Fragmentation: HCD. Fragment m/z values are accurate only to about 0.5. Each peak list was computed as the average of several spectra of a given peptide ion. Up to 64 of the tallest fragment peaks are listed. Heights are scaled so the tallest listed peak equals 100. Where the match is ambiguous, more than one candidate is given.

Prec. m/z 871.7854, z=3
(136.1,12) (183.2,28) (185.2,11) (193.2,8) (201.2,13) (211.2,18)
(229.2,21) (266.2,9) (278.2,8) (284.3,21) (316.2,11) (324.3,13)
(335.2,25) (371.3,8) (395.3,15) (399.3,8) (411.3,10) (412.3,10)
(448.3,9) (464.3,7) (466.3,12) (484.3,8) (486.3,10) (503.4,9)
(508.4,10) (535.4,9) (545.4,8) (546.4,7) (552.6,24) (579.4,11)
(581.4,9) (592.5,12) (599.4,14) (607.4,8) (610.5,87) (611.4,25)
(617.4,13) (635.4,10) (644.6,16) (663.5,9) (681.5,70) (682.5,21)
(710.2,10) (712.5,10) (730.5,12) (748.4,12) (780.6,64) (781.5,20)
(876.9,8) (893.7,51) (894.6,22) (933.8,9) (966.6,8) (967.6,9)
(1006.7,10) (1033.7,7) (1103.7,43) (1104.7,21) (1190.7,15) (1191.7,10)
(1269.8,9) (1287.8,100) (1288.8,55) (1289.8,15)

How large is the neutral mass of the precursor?
M = (m/z − 1.00728) × 3 = 2612.334 Da.

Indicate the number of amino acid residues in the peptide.
The peptide has 25 residues.

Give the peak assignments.
y2 +HK at 284.3, y4 +GA at 412.3, y6 +PT at 610.5, y7 +A at 681.5, y8 +V at 780.6, y9 +I at 893.7, y10 +I at 1006.7, y11 +P at 1103.7, y11^2 at 552.6, y12 +S at 1190.7, y13 +P at 1287.8, y13^2 at 644.6, y14^2 +M at 710.2, y17^2 +GYN at 876.9, y18^2 +L at 933.8, y20^2 +SL at 1033.7, b2 +ID at 229.2, b6 at 635.4, b7 +L at 748.4, b13^2 at 712.5, y2-18 at 266.2, y4-17 at 395.3, y7-18 at 663.5, y13-18 at 1269.8, b2-18 at 211.2, b7-18 at 730.5, a2 at 201.2, a6 at 607.4, imm(Y) at 136.1, y6 isotope at 611.4, y7 isotope at 682.5, y8 isotope at 781.5, y9 isotope at 894.6, y11 isotope at 1104.7, y12 isotope at 1191.7, y13 isotope at 1288.8

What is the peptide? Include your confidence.
IDMSTSLLGYNMPSPIIVAPTGAHK
Probability: 0.99

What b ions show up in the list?
b2, b6, b7 and b13.

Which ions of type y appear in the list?
y2, y4, y6, y7, y8, y9, y10, y11, y12, y13, y14, y17, y18 and y20.

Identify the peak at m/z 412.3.
The ion y4 accounts for m/z 412.3: the last 4 residues (GAHK), charge 1+.